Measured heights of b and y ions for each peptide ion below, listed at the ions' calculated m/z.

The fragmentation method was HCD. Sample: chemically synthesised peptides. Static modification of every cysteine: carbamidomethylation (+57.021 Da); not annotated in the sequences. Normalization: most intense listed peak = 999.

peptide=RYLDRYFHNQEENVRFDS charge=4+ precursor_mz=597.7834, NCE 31
```text
106.050 <80> y1
221.077 <50> y2
352.696 <60> b5^2+
368.145 <20> y3
384.530 <100> b8^3+
422.544 <460> b9^3+
434.227 <20> b6^2+
465.230 <609> b10^3+
507.761 <180> b7^2+
508.244 <619> b11^3+
524.246 <220> y4
548.283 <150> b4
551.259 <300> b12^3+
576.291 <999> b8^2+
589.273 <589> b13^3+
614.284 <40> y14^3+
623.315 <170> y5
633.312 <549> b9^2+
674.329 <50> b15^3+
697.342 <140> b10^2+
723.352 <10> b16^3+
737.358 <410> y6
761.695 <130> b17^3+
761.863 <100> b11^2+
826.384 <50> b12^2+
866.400 <360> y7
883.406 <50> b13^2+
978.435 <30> y15^2+
995.443 <250> y8
1123.501 <40> y9
```

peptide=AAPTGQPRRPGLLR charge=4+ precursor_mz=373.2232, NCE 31
```text
143.081 <110> b2
175.119 <110> y1
288.203 <20> y2
356.235 <20> y6^2+
383.904 <180> y10^3+
417.586 <999> y11^3+
449.937 <919> y12^3+
458.309 <10> y4
473.616 <40> y13^3+
482.812 <20> y8^2+
555.361 <90> y5
575.352 <40> y10^2+
625.876 <70> y11^2+
```

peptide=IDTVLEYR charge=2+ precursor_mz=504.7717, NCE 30
```text
175.119 <60> y1
229.118 <529> b2
290.658 <20> y4^2+
330.166 <240> b3
338.182 <320> y2
340.192 <20> y5^2+
390.716 <10> y6^2+
429.234 <50> b4
467.225 <290> y3
542.318 <10> b5
580.309 <999> y4
679.377 <360> y5
780.425 <899> y6
895.452 <639> y7
```